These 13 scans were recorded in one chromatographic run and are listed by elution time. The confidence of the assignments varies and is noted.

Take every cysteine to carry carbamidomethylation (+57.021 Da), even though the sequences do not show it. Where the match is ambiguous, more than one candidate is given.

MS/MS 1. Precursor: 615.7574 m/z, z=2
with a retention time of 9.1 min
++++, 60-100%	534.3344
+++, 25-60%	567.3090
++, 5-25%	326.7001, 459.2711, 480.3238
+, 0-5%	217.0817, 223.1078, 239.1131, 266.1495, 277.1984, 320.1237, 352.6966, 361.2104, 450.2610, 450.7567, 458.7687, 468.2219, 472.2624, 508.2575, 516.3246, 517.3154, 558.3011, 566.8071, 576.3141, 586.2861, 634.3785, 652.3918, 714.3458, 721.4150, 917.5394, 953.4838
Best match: SYS[+79.9663]VGASGSSSR[+6.0201] 45%; else S[+79.9663]YSVGASGSSSR[+6.0201] 25%; else something unlisted 30%
Assignments (top candidate): 586.2861: y6 | 714.3458: y8 | 320.1237: b3-H3PO4 | 223.1078: a2

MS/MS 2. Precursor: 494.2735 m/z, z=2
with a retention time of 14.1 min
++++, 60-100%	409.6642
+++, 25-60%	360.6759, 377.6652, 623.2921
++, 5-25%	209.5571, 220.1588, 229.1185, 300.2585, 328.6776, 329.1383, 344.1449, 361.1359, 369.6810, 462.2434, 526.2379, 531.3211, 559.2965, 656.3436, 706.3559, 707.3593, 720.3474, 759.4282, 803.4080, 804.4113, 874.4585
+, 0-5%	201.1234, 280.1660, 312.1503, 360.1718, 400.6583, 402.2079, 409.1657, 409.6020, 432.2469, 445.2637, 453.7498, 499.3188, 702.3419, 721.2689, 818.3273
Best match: IDDIVSGHK[+4.0251] 70%; else something unlisted 30%
Assignments: 432.2469: y4 | 531.3211: y5 | 759.4282: y7 | 874.4585: y8 | 229.1185: b2 | 344.1449: b3 | 201.1234: a2

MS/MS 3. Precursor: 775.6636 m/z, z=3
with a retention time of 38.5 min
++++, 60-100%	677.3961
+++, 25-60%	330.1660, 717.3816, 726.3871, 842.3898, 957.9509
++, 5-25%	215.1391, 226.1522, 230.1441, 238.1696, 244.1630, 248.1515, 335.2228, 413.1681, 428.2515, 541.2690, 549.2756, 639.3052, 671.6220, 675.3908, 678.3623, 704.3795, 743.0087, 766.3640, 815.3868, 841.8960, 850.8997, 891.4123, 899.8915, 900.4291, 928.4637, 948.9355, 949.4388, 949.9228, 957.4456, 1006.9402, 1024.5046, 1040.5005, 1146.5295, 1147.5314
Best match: TLDVS[+79.9663]T[+79.9663]DEEDK[+4.0251]IHHSSESK[+4.0251] 85%; else something unlisted 15%
Elemental formula: C88H135[2H]8N25O44P2
Assignments: 238.1696: y2 | 541.2690: y5 | 815.3868: y7 | 928.4637: y8 | 215.1391: b2 | 330.1660: b3 | 766.3640: y13-NH3²⁺ | 899.8915: y15-H3PO4²⁺ | 949.4388: y16-H3PO4²⁺ | 1006.9402: y17-H3PO4²⁺ | 743.0087: p-H3PO4³⁺

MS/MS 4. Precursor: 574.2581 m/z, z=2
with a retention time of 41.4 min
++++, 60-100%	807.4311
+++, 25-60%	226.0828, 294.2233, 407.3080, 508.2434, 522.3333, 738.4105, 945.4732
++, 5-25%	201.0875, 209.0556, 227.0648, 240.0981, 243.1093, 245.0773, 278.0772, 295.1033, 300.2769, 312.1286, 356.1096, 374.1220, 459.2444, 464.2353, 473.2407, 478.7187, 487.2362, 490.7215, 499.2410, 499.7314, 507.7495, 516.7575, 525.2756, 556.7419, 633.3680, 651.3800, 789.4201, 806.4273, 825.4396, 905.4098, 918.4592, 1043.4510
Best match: NQS[+79.9663]SEDILR[+6.0201] 99%
Elemental formula: C36[13C]6H73N14O21P
Assignments: 294.2233: y2 | 407.3080: y3 | 522.3333: y4 | 651.3800: y5 | 738.4105: y6 | 905.4098: y7 | 243.1093: b2 | 633.3680: y5-H2O | 807.4311: y7-H3PO4 | 226.0828: b2-NH3 | 312.1286: b3-H3PO4 | 525.2756: p-H3PO4²⁺ | 227.0648: int(ED-H2O) | 245.0773: int(ED)

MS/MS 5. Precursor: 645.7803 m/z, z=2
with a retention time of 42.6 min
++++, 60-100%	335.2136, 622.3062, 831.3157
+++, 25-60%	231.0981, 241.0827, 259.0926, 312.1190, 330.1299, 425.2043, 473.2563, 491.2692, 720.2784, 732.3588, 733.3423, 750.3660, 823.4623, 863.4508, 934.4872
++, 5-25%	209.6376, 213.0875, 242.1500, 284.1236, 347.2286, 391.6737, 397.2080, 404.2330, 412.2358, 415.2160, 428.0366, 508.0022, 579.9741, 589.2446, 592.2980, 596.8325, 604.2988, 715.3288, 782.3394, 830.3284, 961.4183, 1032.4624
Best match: EEALQMSS[+79.9663]PGR[+6.0201] 95%
Elemental formula: C42[13C]6H82N15O22PS
Assignments: 335.2136: y3 | 589.2446: y5 | 720.2784: y6 | 961.4183: y8 | 1032.4624: y9 | 259.0926: b2 | 330.1299: b3 | 404.2330: y4-H3PO4 | 491.2692: y5-H3PO4 | 622.3062: y6-H3PO4 | 750.3660: y7-H3PO4 | 830.3284: y7-H2O | 831.3157: y7-NH3 | 863.4508: y8-H3PO4 | 934.4872: y9-H3PO4 | 241.0827: b2-H2O | 312.1190: b3-H2O | 425.2043: b4-H2O | 231.0981: a2 | 242.1500: int(LQ)

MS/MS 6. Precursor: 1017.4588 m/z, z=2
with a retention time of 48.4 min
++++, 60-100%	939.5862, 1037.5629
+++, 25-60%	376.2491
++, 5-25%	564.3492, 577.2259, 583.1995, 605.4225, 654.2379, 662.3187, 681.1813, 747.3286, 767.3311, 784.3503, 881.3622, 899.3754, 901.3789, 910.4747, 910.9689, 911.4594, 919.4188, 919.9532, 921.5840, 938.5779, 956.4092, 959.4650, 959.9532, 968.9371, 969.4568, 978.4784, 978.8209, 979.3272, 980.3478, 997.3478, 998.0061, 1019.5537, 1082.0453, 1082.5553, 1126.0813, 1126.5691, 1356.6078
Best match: QS[+79.9663]TEGDALDPPAS[+79.9663]PK[+4.0251]PAGK[+4.0251] 35%; else QST[+79.9663]EGDALDPPAS[+79.9663]PK[+4.0251]PAGK[+4.0251] 25%; else something unlisted 40%
Assignments (top candidate): 376.2491: y4 | 605.4225: y6 | 1037.5629: y10 | 997.3478: b9 | 939.5862: y10-H3PO4 | 1019.5537: y10-H2O | 681.1813: b6-NH3 | 784.3503: b8-H3PO4 | 899.3754: b9-H3PO4 | 979.3272: b9-H2O | 662.3187: int(PPAS[+79.9663]PK[+4.0251])

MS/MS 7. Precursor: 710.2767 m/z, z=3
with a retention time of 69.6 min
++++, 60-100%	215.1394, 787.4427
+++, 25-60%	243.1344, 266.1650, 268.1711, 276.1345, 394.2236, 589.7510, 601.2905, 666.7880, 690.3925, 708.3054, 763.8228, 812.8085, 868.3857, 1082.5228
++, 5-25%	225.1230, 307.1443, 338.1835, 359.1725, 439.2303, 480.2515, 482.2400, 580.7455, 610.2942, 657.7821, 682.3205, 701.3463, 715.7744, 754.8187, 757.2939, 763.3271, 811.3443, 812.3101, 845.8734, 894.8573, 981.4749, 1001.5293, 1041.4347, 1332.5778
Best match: ELFQT[+79.9663]PGHTEES[+79.9663]MTDDK[+4.0251] 90%; else ELFQT[+79.9663]PGHT[+79.9663]EESMTDDK[+4.0251] 10%
Elemental formula: C82H123[2H]4N21O39P2S
Assignments (top candidate): 266.1650: y2 | 482.2400: y4 | 307.1443: y5²⁺ | 715.7744: y12²⁺ | 243.1344: b2 | 811.3443: y7-H3PO4 | 1041.4347: y9-H3PO4 | 589.7510: y10-H3PO4²⁺ | 1332.5778: y12-H3PO4 | 666.7880: y12-H3PO4²⁺ | 757.2939: y13-H3PO4²⁺ | 894.8573: y15-H3PO4²⁺ | 225.1230: b2-H2O | 215.1394: a2 | 276.1345: int(FQ)

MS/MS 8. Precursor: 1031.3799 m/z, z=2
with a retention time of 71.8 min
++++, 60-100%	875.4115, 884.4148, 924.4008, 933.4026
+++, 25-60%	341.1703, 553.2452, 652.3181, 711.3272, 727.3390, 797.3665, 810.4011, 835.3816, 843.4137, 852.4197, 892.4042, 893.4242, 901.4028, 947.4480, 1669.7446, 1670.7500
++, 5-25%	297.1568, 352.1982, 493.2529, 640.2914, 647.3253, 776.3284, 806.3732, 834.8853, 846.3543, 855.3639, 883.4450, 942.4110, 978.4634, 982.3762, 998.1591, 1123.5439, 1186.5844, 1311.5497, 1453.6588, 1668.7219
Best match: VGSAS[+79.9663]S[+79.9663]EGS[+79.9663]IHVAM[+15.9949]GNFR 40%; else VGS[+79.9663]ASS[+79.9663]EGS[+79.9663]IHVAM[+15.9949]GNFR 30%; else VGS[+79.9663]AS[+79.9663]SEGS[+79.9663]IHVAM[+15.9949]GNFR 15%; else something unlisted 15%
Assignments (top candidate): 493.2529: y4 | 640.2914: y5 | 711.3272: y6 | 810.4011: y7 | 947.4480: y8 | 647.3253: y6-CH4SO | 1186.5844: y11-H3PO4 | 297.1568: b4-H2O

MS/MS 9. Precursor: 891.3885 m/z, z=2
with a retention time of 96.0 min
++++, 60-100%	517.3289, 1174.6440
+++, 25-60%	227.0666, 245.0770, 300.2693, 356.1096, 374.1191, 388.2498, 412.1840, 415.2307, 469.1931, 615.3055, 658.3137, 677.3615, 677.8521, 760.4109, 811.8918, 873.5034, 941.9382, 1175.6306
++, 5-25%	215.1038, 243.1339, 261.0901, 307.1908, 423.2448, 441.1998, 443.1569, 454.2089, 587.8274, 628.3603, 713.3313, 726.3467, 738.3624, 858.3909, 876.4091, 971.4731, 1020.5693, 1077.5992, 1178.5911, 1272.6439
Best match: DVQS[+79.9663]PGFLNEPLSS[+79.9663]K[+4.0251] 65%; else DVQS[+79.9663]PGFLNEPLS[+79.9663]SK[+4.0251] 30%
Assignments (top candidate): 615.3055: y5 | 858.3909: y7 | 971.4731: y8 | 215.1038: b2 | 307.1908: y3-H3PO4 | 517.3289: y5-H3PO4 | 726.3467: y6-H2O | 760.4109: y7-H3PO4 | 873.5034: y8-H3PO4 | 1020.5693: y9-H3PO4 | 1077.5992: y10-H3PO4 | 1174.6440: y11-H3PO4 | 587.8274: y11-H3PO4²⁺ | 412.1840: b4-H3PO4 | 713.3313: b7-H3PO4 | 415.2307: int(PGFL)

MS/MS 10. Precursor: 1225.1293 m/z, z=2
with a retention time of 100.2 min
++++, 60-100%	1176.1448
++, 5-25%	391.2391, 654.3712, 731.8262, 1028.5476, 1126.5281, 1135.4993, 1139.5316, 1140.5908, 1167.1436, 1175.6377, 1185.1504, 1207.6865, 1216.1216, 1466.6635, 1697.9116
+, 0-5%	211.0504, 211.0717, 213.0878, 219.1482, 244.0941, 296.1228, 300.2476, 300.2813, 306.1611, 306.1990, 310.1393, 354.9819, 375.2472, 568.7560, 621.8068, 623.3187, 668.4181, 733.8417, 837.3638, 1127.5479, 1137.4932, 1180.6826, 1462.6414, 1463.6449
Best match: VER[+6.0201]PPS[+79.9663]PFSMAPQASLPPVPPR[+6.0201] 60%; else something unlisted 40%
Assignments: 375.2472: y3 | 668.4181: y6 | 1697.9116: y16 | 391.2391: b3 | 654.3712: b6-H3PO4 | 1126.5281: b21-NH3²⁺ | 1176.1448: p-H3PO4²⁺ | 1216.1216: p-H2O²⁺

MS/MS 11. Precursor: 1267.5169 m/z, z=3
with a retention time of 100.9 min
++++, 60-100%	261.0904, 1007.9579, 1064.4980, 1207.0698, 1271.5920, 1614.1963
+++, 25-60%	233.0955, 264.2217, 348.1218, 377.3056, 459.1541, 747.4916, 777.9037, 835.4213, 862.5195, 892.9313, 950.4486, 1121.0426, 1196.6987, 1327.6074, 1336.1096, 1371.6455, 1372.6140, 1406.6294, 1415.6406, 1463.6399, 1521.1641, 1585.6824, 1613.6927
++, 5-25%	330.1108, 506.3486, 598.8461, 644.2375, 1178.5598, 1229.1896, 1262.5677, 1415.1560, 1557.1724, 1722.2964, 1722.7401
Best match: MESEGGADDS[+79.9663]AEEGDLLDDDDNEDR[+6.0201]GDDQLELIK[+4.0251] 95%
Elemental formula: C140[13C]6H225[2H]4N40O74PS
Assignments: 264.2217: y2 | 377.3056: y3 | 506.3486: y4 | 747.4916: y6 | 862.5195: y7 | 1196.6987: y10 | 598.8461: y10²⁺ | 777.9037: y13²⁺ | 835.4213: y14²⁺ | 892.9313: y15²⁺ | 950.4486: y16²⁺ | 1007.9579: y17²⁺ | 1064.4980: y18²⁺ | 1121.0426: y19²⁺ | 1178.5598: y20²⁺ | 1207.0698: y21²⁺ | 1271.5920: y22²⁺ | 1336.1096: y23²⁺ | 261.0904: b2 | 348.1218: b3 | 1262.5677: y22-H2O²⁺ | 1327.6074: y23-NH3²⁺ | 1463.6399: y26-H3PO4²⁺ | 1521.1641: y27-H3PO4²⁺ | 1613.6927: y30-H3PO4²⁺ | 330.1108: b3-H2O | 459.1541: b4-H2O | 644.2375: b7-H2O | 233.0955: a2 | 1614.1963: y30-H3PO4²⁺ M+1

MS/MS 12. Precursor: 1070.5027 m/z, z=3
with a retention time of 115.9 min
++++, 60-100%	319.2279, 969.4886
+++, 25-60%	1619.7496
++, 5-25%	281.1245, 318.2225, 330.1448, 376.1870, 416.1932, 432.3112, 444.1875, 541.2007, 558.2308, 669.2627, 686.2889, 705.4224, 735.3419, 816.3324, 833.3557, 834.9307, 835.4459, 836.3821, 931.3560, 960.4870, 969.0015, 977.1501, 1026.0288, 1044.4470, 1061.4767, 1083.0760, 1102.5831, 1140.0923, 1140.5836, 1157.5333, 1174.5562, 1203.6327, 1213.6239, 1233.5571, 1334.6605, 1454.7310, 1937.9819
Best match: GGS[+79.9663]PYNQFDIIPGDTLGGHTGPAGDSWLPAK[+4.0251] 90%
Elemental formula: C140H202[2H]4N37O48P
Assignments: 319.2279: y3 | 432.3112: y4 | 705.4224: y6 | 1102.5831: y11 | 1203.6327: y12 | 1454.7310: y15 | 834.9307: y17²⁺ | 1937.9819: y20 | 969.4886: y20²⁺ | 1026.0288: y21²⁺ | 1140.0923: y23²⁺ | 1213.6239: y24²⁺ | 1334.6605: y26²⁺ | 960.4870: y20-H2O²⁺ | 281.1245: b4-H3PO4 | 444.1875: b5-H3PO4 | 558.2308: b6-H3PO4 | 686.2889: b7-H3PO4 | 833.3557: b8-H3PO4 | 1061.4767: b10-H3PO4 | 1174.5562: b11-H3PO4 | 376.1870: int(FDI)

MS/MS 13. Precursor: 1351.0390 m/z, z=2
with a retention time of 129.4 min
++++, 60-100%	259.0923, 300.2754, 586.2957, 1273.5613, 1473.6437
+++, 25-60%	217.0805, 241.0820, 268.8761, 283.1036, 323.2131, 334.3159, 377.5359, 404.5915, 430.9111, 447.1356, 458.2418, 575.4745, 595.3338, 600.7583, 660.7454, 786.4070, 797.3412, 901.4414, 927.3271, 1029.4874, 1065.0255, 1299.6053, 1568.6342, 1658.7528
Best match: TES[+79.9663]EEEEENASLDEQDSLGACFK[+4.0251] 45%; else T[+79.9663]ESEEEEENASLDEQDSLGACFK[+4.0251] 35%; else TESEEEEENAS[+79.9663]LDEQDSLGACFK[+4.0251] 5%
Assignments (top candidate): 458.2418: y3 | 586.2957: y5 | 786.4070: y7 | 901.4414: y8 | 1029.4874: y9 | 1273.5613: y11 | 1658.7528: y15

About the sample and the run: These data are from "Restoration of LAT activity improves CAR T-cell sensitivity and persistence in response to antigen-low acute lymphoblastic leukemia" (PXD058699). Sample species: Homo sapiens. The study asks why CD22BBz CAR T-cells respond poorly to antigen-low leukemia, using SILAC phosphoproteomics. CD22BBz CAR Jurkat cells were co-incubated for 15 minutes with NALM6 cells expressing wild-type or low CD22. Heavy and light CAR-Jurkat cells were mixed per replicate, with label-flip in two of four replicates. Sample conditions: strain: Jurkat (CD22BBz CAR clone) co-incubated with NALM6; material: cells; time: 15 min co-incubation; extract: phosphopeptides (TiO2 and Fe-NTA enrichment); fraction: high pH fraction 5. Protease used: trypsin. Fragmentation by HCD; spectra measured on Q Exactive HF-X.